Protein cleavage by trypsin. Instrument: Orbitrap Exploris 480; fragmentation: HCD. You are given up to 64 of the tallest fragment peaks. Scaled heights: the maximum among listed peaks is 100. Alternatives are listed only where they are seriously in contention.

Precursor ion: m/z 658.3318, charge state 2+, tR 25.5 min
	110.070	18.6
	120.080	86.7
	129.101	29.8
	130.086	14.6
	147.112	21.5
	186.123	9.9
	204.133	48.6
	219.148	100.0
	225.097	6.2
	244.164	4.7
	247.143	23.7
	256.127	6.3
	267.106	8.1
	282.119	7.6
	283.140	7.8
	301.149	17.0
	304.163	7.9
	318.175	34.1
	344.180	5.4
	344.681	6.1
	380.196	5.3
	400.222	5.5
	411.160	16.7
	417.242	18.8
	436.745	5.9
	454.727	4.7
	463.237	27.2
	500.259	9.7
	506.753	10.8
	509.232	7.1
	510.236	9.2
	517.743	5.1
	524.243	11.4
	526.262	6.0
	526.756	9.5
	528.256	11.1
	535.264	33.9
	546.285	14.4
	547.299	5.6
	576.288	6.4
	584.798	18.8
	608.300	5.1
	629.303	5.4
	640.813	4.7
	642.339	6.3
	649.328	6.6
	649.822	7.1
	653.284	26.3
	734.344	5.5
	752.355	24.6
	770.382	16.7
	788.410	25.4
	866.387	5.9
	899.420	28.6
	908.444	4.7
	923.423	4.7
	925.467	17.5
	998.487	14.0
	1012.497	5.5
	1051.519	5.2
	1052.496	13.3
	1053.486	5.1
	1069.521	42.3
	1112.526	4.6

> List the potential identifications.
FVGSHELEVNGK
How sure: secure, 99%

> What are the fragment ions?
immonium H	110.070
immonium F	120.080
y1-H2O	129.101
y1-NH3	130.086
y1	147.112
y2-H2O	186.123
y2	204.133
a2	219.148
internal SH	225.097
b2	247.143
internal HE	267.106
internal GSH	282.119
y3-NH3	301.149
b3	304.163
y3	318.175
internal GSHE	411.160
y4	417.242
y8-NH3 2+	454.727
y8 2+	463.237
a5	500.259
y9 2+	506.753
internal HELE	509.232
y10-H2O 2+	526.262
y10-NH3 2+	526.756
b5	528.256
y10 2+	535.264
y5	546.285
y11-NH3 2+	576.288
y11 2+	584.798
y6-NH3	642.339
precursor-H2O 2+	649.328
precursor-NH3 2+	649.822
b7	770.382
y7	788.410
b8	899.420
y8-NH3	908.444
y8	925.467
b9	998.487
y9	1012.497
y10-H2O	1051.519
y10-NH3	1052.496
y10	1069.521
b10	1112.526

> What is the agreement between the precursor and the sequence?
From the calculated m/z, 658.3357, an error of -5.9 ppm follows.